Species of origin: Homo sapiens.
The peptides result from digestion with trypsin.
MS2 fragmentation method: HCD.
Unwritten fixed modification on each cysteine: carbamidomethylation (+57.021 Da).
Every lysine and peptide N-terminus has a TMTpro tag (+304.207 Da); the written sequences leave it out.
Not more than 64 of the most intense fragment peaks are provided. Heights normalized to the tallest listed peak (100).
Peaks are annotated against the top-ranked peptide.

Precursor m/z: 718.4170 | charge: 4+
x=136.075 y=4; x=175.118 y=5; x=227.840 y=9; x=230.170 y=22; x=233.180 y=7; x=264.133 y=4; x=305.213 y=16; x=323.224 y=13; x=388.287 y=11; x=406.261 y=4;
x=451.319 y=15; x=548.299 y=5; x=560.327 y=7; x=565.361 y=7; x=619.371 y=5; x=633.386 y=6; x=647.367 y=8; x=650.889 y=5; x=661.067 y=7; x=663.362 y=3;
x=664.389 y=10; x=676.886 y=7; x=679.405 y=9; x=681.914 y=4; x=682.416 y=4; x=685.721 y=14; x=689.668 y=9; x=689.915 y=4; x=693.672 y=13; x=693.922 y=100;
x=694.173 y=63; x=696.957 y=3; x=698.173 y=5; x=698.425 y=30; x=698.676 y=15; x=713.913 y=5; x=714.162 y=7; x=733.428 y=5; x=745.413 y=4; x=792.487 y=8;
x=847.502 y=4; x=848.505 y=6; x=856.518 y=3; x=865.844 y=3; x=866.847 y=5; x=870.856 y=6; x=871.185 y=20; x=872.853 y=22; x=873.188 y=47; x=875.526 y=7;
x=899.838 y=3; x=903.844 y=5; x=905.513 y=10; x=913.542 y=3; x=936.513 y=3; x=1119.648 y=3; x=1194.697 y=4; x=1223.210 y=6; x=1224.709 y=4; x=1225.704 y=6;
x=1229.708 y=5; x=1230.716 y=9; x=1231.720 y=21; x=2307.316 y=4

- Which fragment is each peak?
  451.319 (y1 +K) | 565.361 (y2 +N) | 679.405 (y3 +N) | 792.487 (y4 +L) | 406.261 (b1 +T) | 663.362 (b3 +QE) | 1224.709 (b5 +KE) | 676.886 (b6++ +Q) | 733.428 (b7++ +I) | 633.386 (b8+++ +K) | 875.526 (y5-H3PO4) | 693.922 (parent-H3PO4++++) | 713.913 (parent-H2O++++) | 714.162 (parent-NH3++++) | 305.213 (whole tag) | 694.173 (parent-H3PO4++++ M+1)

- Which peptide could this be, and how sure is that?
  1) TQEKEQIKT(+79.97)LNNK | confident

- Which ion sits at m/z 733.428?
  The ion b7++ gives the peak at m/z 733.428; it corresponds to the first 7 residues (TQEKEQI), charge 2+.

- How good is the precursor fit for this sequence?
  The calculated value is m/z 718.4178, and the resulting error is -1.1 ppm.